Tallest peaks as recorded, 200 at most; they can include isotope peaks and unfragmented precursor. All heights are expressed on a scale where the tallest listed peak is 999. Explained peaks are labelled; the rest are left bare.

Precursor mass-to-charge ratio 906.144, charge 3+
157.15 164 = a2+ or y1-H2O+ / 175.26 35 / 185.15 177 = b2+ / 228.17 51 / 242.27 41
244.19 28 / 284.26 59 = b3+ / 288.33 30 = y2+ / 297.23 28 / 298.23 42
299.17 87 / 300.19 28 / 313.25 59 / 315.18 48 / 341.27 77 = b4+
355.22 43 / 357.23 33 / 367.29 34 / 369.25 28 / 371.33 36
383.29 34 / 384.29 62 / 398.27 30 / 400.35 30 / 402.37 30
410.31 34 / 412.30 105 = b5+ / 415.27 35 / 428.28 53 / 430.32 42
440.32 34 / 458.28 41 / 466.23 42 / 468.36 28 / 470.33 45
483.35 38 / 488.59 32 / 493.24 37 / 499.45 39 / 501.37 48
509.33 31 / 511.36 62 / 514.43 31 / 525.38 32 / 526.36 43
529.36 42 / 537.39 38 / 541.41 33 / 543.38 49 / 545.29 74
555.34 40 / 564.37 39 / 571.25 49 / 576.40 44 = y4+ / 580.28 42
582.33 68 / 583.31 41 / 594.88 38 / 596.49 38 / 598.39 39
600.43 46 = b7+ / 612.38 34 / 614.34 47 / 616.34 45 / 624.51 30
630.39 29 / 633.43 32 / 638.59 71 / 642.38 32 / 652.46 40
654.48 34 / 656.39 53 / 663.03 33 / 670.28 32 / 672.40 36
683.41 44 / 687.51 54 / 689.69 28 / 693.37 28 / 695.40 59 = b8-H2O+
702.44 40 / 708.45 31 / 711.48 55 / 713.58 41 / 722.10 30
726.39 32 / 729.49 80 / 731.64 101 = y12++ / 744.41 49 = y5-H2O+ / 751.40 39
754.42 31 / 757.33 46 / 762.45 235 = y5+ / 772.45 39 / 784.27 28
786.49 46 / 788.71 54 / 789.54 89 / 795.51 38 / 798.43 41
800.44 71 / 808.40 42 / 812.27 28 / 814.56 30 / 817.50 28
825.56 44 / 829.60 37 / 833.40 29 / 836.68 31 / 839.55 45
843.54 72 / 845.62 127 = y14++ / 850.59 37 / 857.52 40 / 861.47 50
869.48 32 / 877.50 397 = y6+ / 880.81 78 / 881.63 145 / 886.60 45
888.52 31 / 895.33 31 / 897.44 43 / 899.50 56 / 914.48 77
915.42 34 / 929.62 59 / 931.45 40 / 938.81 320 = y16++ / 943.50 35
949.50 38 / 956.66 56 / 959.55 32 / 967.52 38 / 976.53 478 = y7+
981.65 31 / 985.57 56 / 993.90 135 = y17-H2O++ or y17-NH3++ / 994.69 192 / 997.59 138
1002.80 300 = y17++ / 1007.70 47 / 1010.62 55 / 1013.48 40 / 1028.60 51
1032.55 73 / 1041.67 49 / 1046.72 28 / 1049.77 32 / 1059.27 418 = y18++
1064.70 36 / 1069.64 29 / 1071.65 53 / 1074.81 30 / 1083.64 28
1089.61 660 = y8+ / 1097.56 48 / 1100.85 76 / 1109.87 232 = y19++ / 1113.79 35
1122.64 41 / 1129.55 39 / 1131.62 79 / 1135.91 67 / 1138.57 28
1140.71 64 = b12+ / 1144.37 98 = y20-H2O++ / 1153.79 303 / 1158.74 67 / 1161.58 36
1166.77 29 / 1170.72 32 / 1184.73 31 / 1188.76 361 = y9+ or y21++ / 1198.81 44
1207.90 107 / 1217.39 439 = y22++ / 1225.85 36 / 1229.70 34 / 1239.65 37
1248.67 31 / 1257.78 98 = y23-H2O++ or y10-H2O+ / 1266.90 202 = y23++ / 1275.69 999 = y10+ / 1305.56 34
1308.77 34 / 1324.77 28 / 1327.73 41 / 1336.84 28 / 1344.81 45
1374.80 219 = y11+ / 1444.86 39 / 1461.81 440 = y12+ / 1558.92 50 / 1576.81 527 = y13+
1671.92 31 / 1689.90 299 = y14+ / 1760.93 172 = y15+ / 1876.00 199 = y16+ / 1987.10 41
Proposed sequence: AIVGASTLQDALDSVSVLVDE[+57.0215]C[+57.0215]KIR (favoured); else AIVGASTLQDALDSVSVLVDEC[+57.0215]K[+57.0215]IR (outside chance)

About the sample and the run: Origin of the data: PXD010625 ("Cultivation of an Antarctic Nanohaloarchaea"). Conditions of this sample: run type: fraction series; organism: Candidatus Nanohaloarchaeum antarcticus with Halorubrum lacusprofundi (enrichment co-culture); material: cells (whole cell protein extract); extract: SDS-PAGE gel slice, in-gel trypsin digest; fraction: gel slice below 52 kDa. Peptides were generated by digestion with trypsin. MS used: Orbitrap Fusion Lumos. Fragment masses are of low resolution, good to about 0.5 m/z.